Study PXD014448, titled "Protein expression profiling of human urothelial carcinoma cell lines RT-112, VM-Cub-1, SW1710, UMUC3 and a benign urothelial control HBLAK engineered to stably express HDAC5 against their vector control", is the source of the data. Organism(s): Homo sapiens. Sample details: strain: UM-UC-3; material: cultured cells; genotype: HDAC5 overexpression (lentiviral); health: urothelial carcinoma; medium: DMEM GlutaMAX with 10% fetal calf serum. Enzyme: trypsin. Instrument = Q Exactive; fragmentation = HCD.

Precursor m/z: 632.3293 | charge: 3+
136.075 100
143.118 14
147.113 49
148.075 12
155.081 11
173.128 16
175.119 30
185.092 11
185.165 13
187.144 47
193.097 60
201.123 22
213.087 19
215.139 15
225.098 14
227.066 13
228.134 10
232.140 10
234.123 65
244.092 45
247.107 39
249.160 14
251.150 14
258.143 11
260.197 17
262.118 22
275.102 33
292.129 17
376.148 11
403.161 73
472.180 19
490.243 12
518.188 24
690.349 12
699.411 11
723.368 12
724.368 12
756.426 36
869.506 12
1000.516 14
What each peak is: no assignments
Best candidate: unidentified
Neutral mass: 1893.966 Da